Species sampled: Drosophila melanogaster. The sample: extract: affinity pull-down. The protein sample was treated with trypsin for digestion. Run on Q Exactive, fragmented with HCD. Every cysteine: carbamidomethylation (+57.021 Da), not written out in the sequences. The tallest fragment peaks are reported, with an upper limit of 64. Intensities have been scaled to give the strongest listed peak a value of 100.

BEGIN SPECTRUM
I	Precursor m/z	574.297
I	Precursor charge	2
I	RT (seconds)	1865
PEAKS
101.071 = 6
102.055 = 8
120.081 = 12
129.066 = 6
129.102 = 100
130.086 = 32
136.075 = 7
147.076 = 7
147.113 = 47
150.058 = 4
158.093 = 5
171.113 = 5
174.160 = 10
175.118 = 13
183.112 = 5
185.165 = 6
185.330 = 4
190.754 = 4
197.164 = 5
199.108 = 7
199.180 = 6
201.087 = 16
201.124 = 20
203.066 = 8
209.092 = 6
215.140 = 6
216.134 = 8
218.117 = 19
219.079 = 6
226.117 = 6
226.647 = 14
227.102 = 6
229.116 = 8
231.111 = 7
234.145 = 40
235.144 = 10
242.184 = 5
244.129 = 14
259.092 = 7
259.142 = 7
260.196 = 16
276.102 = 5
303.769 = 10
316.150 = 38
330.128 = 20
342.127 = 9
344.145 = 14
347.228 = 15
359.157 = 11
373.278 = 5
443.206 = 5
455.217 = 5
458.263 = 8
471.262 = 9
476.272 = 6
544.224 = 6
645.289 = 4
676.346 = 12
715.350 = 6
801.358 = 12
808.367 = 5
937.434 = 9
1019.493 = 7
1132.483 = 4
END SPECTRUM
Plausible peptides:
#1 KDDIAEEISK - 0.99
Mods: none; Chemical formula: C48H82N12O20; Theoretical neutral mass: 1146.5768 Da; Intensity explained: 50%; Bond coverage: 8 of 9; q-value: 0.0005; Protein match: SD17909p (Cnx99A, Q86P47); Location: 167-176; Organism: Drosophila melanogaster; Residues the ladder does not order: A5-E6
Identified fragments: 102.055 (Imm-E), 129.102 (y1-H2O), 130.086 (y1-NH3), 147.113 (y1), 216.134 (a2), 226.117 (b2-H2O), 227.102 (b2-NH3), 234.145 (y2), 244.129 (b2), 330.128 (int. AEE), 342.127 (b3-NH3), 344.145 (int. DDI), 347.228 (y3), 359.157 (b3), 455.217 (b4-NH3), 458.263 (y4-H2O), 476.272 (y4), 676.346 (y6), 801.358 (b7), 1019.493 (y9)